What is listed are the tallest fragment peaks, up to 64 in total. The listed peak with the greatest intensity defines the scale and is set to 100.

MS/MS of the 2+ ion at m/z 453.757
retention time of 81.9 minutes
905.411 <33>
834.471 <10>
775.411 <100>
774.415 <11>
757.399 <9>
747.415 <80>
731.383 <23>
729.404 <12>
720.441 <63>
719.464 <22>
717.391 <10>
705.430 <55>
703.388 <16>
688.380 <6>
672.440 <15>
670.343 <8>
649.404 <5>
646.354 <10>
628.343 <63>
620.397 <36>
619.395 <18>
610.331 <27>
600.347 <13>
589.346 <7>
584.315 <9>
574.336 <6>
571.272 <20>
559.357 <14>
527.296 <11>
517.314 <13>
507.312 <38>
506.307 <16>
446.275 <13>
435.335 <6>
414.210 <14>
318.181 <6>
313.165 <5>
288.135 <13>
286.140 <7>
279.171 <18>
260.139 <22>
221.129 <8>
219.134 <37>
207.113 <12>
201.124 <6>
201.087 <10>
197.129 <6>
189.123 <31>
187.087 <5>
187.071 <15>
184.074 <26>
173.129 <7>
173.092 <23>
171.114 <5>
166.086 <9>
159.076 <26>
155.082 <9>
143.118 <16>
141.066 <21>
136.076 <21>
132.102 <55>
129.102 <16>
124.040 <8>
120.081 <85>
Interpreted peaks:
- 120.081: immonium F
- 132.102: y1
- 159.076: a2
- 187.071: b2
- 279.171: y2
- 414.210: b4
- 527.296: b5
- 600.347: a6
- 610.331: b6-H2O
- 628.343: b6
- 649.404: y5
- 720.441: y6
- 747.415: a7
- 757.399: b7-H2O
- 775.411: b7
Proposed peptide: GEARLTFL (very strong, 99%)
PTMs: none
Chemical formula: C41H67N11O12
Intensity explained: 44%
Backbone bonds with an ion: 6 of 7
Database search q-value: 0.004
Organism: Homo sapiens
Order not shown by the fragments: G1-E2

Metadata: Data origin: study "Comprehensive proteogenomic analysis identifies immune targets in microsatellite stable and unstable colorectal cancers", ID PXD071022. The origin of the sample is Homo sapiens. Experimental condition: material: primary tumor tissue (large intestine); clinical group: colorectal adenocarcinoma; extract: HLA class I peptides (W6/32 immunoprecipitation). Keep in mind that nobody digested this sample with a protease before measuring it. Run on Orbitrap Ascend.